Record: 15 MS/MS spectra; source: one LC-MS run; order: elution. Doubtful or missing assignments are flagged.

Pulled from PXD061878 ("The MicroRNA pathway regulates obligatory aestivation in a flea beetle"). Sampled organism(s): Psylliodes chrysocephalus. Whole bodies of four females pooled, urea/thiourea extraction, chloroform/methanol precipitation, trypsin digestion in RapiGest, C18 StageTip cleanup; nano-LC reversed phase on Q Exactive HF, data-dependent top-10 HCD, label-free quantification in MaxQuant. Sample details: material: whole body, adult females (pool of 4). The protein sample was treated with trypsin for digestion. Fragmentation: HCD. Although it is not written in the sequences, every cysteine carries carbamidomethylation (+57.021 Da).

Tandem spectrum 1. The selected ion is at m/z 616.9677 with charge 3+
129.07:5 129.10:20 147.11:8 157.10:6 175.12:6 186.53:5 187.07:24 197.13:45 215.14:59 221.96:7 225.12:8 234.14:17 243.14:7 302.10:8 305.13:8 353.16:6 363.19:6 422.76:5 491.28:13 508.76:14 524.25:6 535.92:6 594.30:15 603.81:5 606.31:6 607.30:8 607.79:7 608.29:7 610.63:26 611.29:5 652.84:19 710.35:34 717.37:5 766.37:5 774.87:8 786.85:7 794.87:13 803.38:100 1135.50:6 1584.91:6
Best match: EIGEDVENKEVDKESK selected as M+1 99%
Formula: C76H126N20O33
Matched intensity: 70%
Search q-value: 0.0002
Species: Psylliodes chrysocephalus
What each peak is:
* 147.11 = y_1 +K
* 234.14 = y_2 +S
* 363.19 = y_3 +E
* 491.28 = y_4 +K
* 606.31 = y_5 +D
* 652.84 = y_11^2+
* 710.35 = y_12^2+ +D
* 774.87 = y_13^2+ +E
* 803.38 = y_14^2+ +G
* 535.92 = y_14^3+
* 243.14 = b_2 +EI
* 129.10 = y_1-H2O
* 594.30 = y_10-H2O^2+
* 794.87 = y_14-NH3^2+
* 225.12 = b_2-H2O
* 215.14 = a_2
* 610.63 = p-H2O^3+
* 187.07 = internal-GE
* 302.10 = internal-GED

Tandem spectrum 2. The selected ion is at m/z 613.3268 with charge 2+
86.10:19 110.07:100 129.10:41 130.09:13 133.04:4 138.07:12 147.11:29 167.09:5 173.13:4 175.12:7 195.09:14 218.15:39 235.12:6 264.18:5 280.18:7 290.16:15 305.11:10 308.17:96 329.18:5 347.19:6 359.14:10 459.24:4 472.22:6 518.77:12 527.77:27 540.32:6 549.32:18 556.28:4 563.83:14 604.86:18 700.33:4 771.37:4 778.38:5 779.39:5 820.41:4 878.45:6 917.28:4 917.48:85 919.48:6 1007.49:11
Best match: LGHPTCIVEAK selected as M+1 99%
Formula: C53H89N15O16S
Matched intensity: 84%
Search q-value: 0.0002
Species: Psylliodes chrysocephalus
What each peak is:
* 147.11 = y_1 +K
* 218.15 = y_2 +A
* 347.19 = y_3 +E
* 280.18 = y_5^2+ +IV
* 820.41 = y_7 +TC
* 917.48 = y_8 +P
* 459.24 = y_8^2+
* 527.77 = y_9^2+ +H
* 556.28 = y_10^2+ +G
* 308.17 = b_3 +LGH
* 779.39 = b_7
* 878.45 = b_8 +V
* 1007.49 = b_9 +E
* 129.10 = y_1-H2O
* 130.09 = y_1-NH3
* 329.18 = y_3-H2O
* 518.77 = y_9-H2O^2+
* 290.16 = b_3-H2O
* 167.09 = internal-GH-CO
* 195.09 = internal-GH
* 235.12 = internal-HP
* 359.14 = internal-PTC
* 472.22 = internal-PTCI
* 700.33 = internal-PTCIVE
* 86.10 = immonium L/I
* 110.07 = immonium H
* 133.04 = immonium C(cam)

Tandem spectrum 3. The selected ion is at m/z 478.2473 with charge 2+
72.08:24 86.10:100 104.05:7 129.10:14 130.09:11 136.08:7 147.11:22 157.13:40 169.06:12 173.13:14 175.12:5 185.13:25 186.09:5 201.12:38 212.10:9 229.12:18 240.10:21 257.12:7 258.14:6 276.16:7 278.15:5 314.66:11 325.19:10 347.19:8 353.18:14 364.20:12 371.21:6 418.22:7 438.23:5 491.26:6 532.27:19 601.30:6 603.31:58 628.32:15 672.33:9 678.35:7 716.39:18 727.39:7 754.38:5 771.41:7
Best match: AN[-17.0265]AIANAAEK 60%
What each peak is:
* 147.11 = y_1 +K
* 276.16 = y_2 +E
* 347.19 = y_3 +A
* 532.27 = y_5 +NA
* 603.31 = y_6 +A
* 716.39 = y_7 +I
* 169.06 = b_2 +AN[-17.0265]
* 240.10 = b_3 +A
* 353.18 = b_4 +I
* 129.10 = y_1-H2O
* 130.09 = y_1-NH3
* 258.14 = y_2-H2O
* 212.10 = a_3
* 325.19 = a_4
* 157.13 = internal-AI-CO
* 185.13 = internal-AI
* 186.09 = internal-AN
* 257.12 = internal-ANA
* 86.10 = immonium L/I

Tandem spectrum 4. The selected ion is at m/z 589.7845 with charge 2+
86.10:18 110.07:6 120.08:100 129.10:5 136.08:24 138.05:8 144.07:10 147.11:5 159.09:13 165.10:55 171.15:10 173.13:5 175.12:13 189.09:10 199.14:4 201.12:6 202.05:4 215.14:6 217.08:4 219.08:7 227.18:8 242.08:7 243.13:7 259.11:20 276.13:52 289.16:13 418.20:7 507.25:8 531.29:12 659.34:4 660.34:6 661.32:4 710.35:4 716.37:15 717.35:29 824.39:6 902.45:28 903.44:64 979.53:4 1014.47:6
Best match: FQWGQ[+0.9840]LENR 98%
Formula: C53H75N15O16
Matched intensity: 61%
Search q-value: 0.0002
Species: Psylliodes chrysocephalus
What each peak is:
* 175.12 = y_1 +R
* 289.16 = y_2 +N
* 418.20 = y_3 +E
* 531.29 = y_4 +L
* 660.34 = y_5 +Q[+0.9840]
* 717.35 = y_6 +G
* 903.44 = y_7 +W
* 276.13 = b_2 +FQ
* 1014.47 = y_8-NH3
* 507.25 = y_8-H2O^2+
* 259.11 = b_2-NH3
* 215.14 = internal-Q[+0.9840]L-CO
* 243.13 = internal-Q[+0.9840]L
* 86.10 = immonium L/I
* 120.08 = immonium F
* 159.09 = immonium W

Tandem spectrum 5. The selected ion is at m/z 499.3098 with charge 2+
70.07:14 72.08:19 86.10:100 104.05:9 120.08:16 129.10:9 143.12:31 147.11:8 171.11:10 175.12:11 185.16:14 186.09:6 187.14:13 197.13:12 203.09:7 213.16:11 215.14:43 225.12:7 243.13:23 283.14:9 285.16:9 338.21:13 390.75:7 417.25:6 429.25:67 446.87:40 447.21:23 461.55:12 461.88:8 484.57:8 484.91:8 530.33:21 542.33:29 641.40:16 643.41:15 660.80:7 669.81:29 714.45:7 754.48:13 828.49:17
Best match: ELLVLPGQK selected as M+1 99%
Formula: C46H81N11O13
Matched intensity: 55%
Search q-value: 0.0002
Species: Psylliodes chrysocephalus
What each peak is:
* 147.11 = y_1 +K
* 429.25 = y_4 +PGQ
* 542.33 = y_5 +L
* 641.40 = y_6 +V
* 754.48 = y_7 +L
* 243.13 = b_2 +EL
* 129.10 = y_1-H2O
* 225.12 = b_2-H2O
* 338.21 = b_3-H2O
* 215.14 = a_2
* 185.16 = internal-LV-CO
* 186.09 = internal-GQ
* 213.16 = internal-LV
* 283.14 = internal-PGQ
* 70.07 = immonium P
* 72.08 = immonium V
* 86.10 = immonium L/I

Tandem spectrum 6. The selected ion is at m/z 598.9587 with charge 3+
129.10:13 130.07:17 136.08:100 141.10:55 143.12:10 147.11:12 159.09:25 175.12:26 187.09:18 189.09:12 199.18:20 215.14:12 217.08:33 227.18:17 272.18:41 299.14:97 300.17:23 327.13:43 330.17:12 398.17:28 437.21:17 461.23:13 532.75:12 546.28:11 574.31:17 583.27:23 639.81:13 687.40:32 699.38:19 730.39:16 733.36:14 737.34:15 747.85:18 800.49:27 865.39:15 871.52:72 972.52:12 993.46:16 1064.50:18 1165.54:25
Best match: LWSEITAQQYHFDR selected as M+1 99%
Formula: C82H116N22O24
Matched intensity: 41%
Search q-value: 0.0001
Species: Psylliodes chrysocephalus
What each peak is:
* 175.12 = y_1 +R
* 437.21 = y_3 +FD
* 737.34 = y_5 +YH
* 865.39 = y_6 +Q
* 993.46 = y_7 +Q
* 1064.50 = y_8 +A
* 532.75 = y_8^2+
* 1165.54 = y_9 +T
* 583.27 = y_9^2+
* 639.81 = y_10^2+ +I
* 747.85 = y_12^2+ +SE
* 300.17 = b_2 +LW
* 730.39 = b_6
* 272.18 = a_2
* 330.17 = internal-SEI
* 136.08 = immonium Y
* 159.09 = immonium W

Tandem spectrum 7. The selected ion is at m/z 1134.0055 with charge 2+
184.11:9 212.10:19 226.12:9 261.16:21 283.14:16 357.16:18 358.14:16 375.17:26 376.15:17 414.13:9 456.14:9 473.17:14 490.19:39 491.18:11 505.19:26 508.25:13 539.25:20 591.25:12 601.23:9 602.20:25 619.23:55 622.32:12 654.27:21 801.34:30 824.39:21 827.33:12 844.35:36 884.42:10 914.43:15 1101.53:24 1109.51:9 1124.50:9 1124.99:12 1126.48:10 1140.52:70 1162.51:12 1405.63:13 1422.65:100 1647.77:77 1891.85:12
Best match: NPYDEPGAPGQPEIFDYDNK selected as M+1 99%
Formula: C101H140N24O36
Matched intensity: 89%
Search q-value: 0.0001
Species: Psylliodes chrysocephalus
What each peak is:
* 261.16 = y_2 +NK
* 539.25 = y_4 +YD
* 654.27 = y_5 +D
* 801.34 = y_6 +F
* 914.43 = y_7 +I
* 1140.52 = y_9 +PE
* 1422.65 = y_12 +PGQ
* 1647.77 = y_15 +PGA
* 824.39 = y_15^2+
* 1891.85 = y_17 +DE
* 212.10 = b_2 +NP
* 375.17 = b_3 +Y
* 490.19 = b_4 +D
* 619.23 = b_5 +E
* 844.35 = b_8 +PGA
* 1126.48 = b_11 +PGQ
* 1405.63 = y_12-NH3
* 357.16 = b_3-H2O
* 358.14 = b_3-NH3
* 473.17 = b_4-NH3
* 601.23 = b_5-H2O
* 602.20 = b_5-NH3
* 827.33 = b_8-NH3
* 184.11 = a_2
* 1124.50 = p-H2O^2+
* 1124.99 = p-NH3^2+
* 226.12 = internal-QP
* 283.14 = internal-PGQ
* 376.15 = internal-PYD
* 505.19 = internal-PYDE
* 508.25 = internal-PGAPGQ
* 622.32 = internal-PGQPEI

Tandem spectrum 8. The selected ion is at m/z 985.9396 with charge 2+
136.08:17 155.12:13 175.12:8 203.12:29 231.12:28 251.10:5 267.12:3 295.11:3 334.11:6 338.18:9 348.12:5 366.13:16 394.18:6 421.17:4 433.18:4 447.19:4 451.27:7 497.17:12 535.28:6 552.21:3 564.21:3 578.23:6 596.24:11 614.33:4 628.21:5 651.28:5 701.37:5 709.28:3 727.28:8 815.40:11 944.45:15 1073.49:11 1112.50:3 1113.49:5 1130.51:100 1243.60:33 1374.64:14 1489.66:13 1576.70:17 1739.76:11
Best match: VMYSDMIGEENSYLYR selected as M+1 99%
Formula: C86H128N20O29S2
Matched intensity: 90%
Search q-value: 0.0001
Species: Psylliodes chrysocephalus
What each peak is:
* 175.12 = y_1 +R
* 338.18 = y_2 +Y
* 451.27 = y_3 +L
* 614.33 = y_4 +Y
* 701.37 = y_5 +S
* 815.40 = y_6 +N
* 944.45 = y_7 +E
* 1073.49 = y_8 +E
* 1130.51 = y_9 +G
* 1243.60 = y_10 +I
* 1374.64 = y_11 +M
* 1489.66 = y_12 +D
* 1576.70 = y_13 +S
* 1739.76 = y_14 +Y
* 231.12 = b_2 +VM
* 394.18 = b_3 +Y
* 596.24 = b_5 +SD
* 727.28 = b_6 +M
* 1112.50 = y_9-H2O
* 1113.49 = y_9-NH3
* 578.23 = b_5-H2O
* 203.12 = a_2
* 251.10 = internal-YS
* 267.12 = internal-MY-CO
* 295.11 = internal-MY
* 334.11 = internal-SDM
* 348.12 = internal-YSD-H2O
* 366.13 = internal-YSD
* 447.19 = internal-SDMI
* 497.17 = internal-MYSD
* 136.08 = immonium Y

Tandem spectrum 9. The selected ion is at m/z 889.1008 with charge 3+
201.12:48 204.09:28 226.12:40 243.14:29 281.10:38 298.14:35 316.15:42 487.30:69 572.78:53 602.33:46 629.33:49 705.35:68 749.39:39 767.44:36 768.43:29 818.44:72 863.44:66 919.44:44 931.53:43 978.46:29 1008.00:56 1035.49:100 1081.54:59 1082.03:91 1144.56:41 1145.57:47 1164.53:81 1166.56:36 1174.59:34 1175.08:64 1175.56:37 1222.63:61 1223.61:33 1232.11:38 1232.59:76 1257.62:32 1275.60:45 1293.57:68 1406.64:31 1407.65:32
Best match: LSDWFNRPQILEEGDNFDQLAR selected as M+2 99%
Formula: C118H175N33O38
Matched intensity: 64%
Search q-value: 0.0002
Species: Psylliodes chrysocephalus
What each peak is:
* 487.30 = y_4
* 602.33 = y_5 +D
* 749.39 = y_6 +F
* 863.44 = y_7 +N
* 978.46 = y_8 +D
* 1035.49 = y_9 +G
* 1164.53 = y_10 +E
* 1293.57 = y_11 +E
* 1406.64 = y_12 +L
* 1008.00 = y_17^2+
* 1081.54 = y_18^2+ +F
* 1174.59 = y_19^2+ +W
* 1232.11 = y_20^2+ +D
* 1275.60 = y_21^2+ +S
* 201.12 = b_2 +LS
* 316.15 = b_3 +D
* 919.44 = b_7
* 1144.56 = b_9 +PQ
* 572.78 = b_9^2+
* 1257.62 = b_10 +I
* 629.33 = b_10^2+
* 298.14 = b_3-H2O
* 226.12 = internal-PQ
* 243.14 = internal-LE
* 1145.57 = b_9 isotope
* 1407.65 = y_12 isotope

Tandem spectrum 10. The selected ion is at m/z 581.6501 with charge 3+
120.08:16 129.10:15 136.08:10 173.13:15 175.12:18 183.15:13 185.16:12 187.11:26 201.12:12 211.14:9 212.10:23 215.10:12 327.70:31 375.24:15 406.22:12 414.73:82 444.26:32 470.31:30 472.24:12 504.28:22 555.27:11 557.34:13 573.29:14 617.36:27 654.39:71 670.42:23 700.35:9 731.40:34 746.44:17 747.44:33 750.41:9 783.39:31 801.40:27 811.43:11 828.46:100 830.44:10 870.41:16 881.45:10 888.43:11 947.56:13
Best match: DLKDDLTIPNLESLR selected as M+1 99%
Formula: C75H128N20O27
Matched intensity: 50%
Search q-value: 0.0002
Species: Psylliodes chrysocephalus
What each peak is:
* 175.12 = y_1 +R
* 375.24 = y_3 +SL
* 504.28 = y_4 +E
* 617.36 = y_5 +L
* 731.40 = y_6 +N
* 828.46 = y_7 +P
* 414.73 = y_7^2+
* 472.24 = b_4
* 700.35 = b_6 +DL
* 801.40 = b_7 +T
* 811.43 = y_7-NH3
* 406.22 = y_7-NH3^2+
* 783.39 = b_7-H2O
* 201.12 = a_2
* 183.15 = internal-IP-CO
* 211.14 = internal-IP
* 212.10 = internal-PN

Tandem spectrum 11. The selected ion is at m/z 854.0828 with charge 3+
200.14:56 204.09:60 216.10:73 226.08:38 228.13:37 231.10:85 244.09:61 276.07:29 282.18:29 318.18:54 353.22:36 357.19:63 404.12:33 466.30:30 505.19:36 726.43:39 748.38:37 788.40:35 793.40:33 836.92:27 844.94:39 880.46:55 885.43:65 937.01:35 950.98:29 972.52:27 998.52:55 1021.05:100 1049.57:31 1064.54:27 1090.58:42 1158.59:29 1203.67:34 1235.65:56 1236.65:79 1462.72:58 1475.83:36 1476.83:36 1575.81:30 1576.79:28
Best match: NECDPALALLSDYVLHNTNIMR selected as M+1 99%
Formula: C109H175N31O36S2
Matched intensity: 55%
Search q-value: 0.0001
Species: Psylliodes chrysocephalus
What each peak is:
* 748.38 = y_6
* 885.43 = y_7 +H
* 998.52 = y_8 +L
* 1462.72 = y_12
* 1575.81 = y_13 +L
* 788.40 = y_13^2+
* 844.94 = y_14^2+ +L
* 880.46 = y_15^2+ +A
* 937.01 = y_16^2+ +L
* 972.52 = y_17^2+ +A
* 1021.05 = y_18^2+ +P
* 1158.59 = y_20^2+ +CD
* 244.09 = b_2 +NE
* 404.12 = b_3 +C
* 226.08 = b_2-H2O
* 216.10 = a_2
* 200.14 = internal-NI-CO
* 228.13 = internal-NI
* 276.07 = internal-CD
* 282.18 = internal-PAL
* 353.22 = internal-PALA
* 466.30 = internal-PALAL

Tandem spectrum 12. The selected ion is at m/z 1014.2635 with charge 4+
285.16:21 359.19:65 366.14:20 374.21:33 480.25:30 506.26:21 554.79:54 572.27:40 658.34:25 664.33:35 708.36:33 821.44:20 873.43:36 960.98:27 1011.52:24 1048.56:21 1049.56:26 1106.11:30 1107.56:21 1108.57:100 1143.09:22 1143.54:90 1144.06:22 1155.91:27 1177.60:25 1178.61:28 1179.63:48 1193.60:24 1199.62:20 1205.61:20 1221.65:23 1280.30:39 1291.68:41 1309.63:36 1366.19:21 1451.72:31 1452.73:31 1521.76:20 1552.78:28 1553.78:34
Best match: VNPYLFNYCLSVALLHRPDTQDVDLPSFISAFPDK selected as M+2 35%; alternatively VN[+0.9840]PYLFNYCLSVALLHRPDTQDVDLPSFISAFPDK selected as M+1 25%; alternatively VNPYLFN[+0.9840]YCLSVALLHRPDTQDVDLPSFISAFPDK selected as M+1 25%
What each peak is (best match):
* 359.19 = y_3 +PDK
* 506.26 = y_4 +F
* 664.33 = y_6 +SA
* 1011.52 = y_9 +SFI
* 1108.57 = y_10 +P
* 554.79 = y_10^2+
* 1221.65 = y_11 +L
* 1199.62 = y_21^2+
* 1291.68 = y_23^2+ +AL
* 1155.91 = y_30^3+
* 1193.60 = y_31^3+ +L
* 1280.30 = y_33^3+ +PY
* 1178.61 = b_20-H2O^2+
* 374.21 = internal-PYL

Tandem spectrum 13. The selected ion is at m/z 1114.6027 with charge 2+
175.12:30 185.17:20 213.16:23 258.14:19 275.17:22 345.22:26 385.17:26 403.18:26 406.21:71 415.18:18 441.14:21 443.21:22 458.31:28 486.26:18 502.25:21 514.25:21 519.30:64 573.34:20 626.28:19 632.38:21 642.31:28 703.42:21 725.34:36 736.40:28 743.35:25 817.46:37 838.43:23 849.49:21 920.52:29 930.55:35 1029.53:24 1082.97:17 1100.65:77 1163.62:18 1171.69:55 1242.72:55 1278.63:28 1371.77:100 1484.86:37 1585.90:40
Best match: VLDDAQTIEAAGLLNAIIMQK selected as M+1 99%
Formula: C97H167N25O32S
Matched intensity: 68%
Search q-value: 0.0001
Species: Psylliodes chrysocephalus
What each peak is:
* 275.17 = y_2 +QK
* 406.21 = y_3 +M
* 519.30 = y_4 +I
* 632.38 = y_5 +I
* 703.42 = y_6 +A
* 817.46 = y_7 +N
* 930.55 = y_8 +L
* 1100.65 = y_10 +GL
* 1171.69 = y_11 +A
* 1242.72 = y_12 +A
* 1371.77 = y_13 +E
* 1484.86 = y_14 +I
* 1585.90 = y_15 +T
* 213.16 = b_2 +VL
* 443.21 = b_4 +DD
* 514.25 = b_5 +A
* 642.31 = b_6 +Q
* 743.35 = b_7 +T
* 258.14 = y_2-NH3
* 725.34 = b_7-H2O
* 838.43 = b_8-H2O
* 185.17 = a_2
* 486.26 = a_5

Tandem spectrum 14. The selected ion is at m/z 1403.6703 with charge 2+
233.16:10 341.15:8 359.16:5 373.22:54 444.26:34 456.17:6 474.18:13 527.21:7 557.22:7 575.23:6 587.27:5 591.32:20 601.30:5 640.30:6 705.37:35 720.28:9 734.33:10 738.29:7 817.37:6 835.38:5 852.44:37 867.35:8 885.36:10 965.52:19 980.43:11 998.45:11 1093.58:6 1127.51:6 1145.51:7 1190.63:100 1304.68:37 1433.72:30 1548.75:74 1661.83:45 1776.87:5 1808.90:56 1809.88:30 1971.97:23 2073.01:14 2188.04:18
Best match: FLN[+0.9840]GSVDTYFIDENPQLFNFAPTR 90%
Formula: C130H184N30O40
Matched intensity: 87%
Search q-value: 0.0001
Species: Psylliodes chrysocephalus
What each peak is:
* 373.22 = y_3 +PTR
* 444.26 = y_4 +A
* 591.32 = y_5 +F
* 705.37 = y_6 +N
* 852.44 = y_7 +F
* 965.52 = y_8 +L
* 1093.58 = y_9 +Q
* 1190.63 = y_10 +P
* 1304.68 = y_11 +N
* 1433.72 = y_12 +E
* 1548.75 = y_13 +D
* 1661.83 = y_14 +I
* 1808.90 = y_15 +F
* 1971.97 = y_16 +Y
* 2073.01 = y_17 +T
* 2188.04 = y_18 +D
* 734.33 = b_7
* 835.38 = b_8 +T
* 998.45 = b_9 +Y
* 1145.51 = b_10 +F
* 359.16 = b_3-NH3
* 601.30 = b_6-H2O
* 817.37 = b_8-H2O
* 980.43 = b_9-H2O
* 1127.51 = b_10-H2O
* 233.16 = a_2
* 341.15 = internal-ENP
* 456.17 = internal-DENP
* 527.21 = internal-DTYF

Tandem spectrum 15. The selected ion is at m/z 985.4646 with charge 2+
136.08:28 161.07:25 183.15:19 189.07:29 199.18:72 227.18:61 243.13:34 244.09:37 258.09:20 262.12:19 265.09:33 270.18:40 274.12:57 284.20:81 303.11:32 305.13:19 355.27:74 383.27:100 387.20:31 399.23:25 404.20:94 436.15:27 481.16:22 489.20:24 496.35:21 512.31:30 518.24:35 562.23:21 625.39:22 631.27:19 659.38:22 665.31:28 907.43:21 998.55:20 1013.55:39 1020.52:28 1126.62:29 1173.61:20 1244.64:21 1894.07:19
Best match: IIGVIEFDGSIFNENGMD 90%
Formula: C87H132N20O30S
Matched intensity: 44%
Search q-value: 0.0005
Species: Psylliodes chrysocephalus
Cleavage: one end was not made by the enzyme
What each peak is:
* 265.09 = y_2 +MD
* 436.15 = y_4 +NG
* 227.18 = b_2 +II
* 284.20 = b_3 +G
* 383.27 = b_4 +V
* 496.35 = b_5 +I
* 625.39 = b_6 +E
* 1126.62 = b_11-H2O
* 199.18 = a_2
* 355.27 = a_4
* 270.18 = internal-IGV
* 303.11 = internal-NGM
* 399.23 = internal-GVIE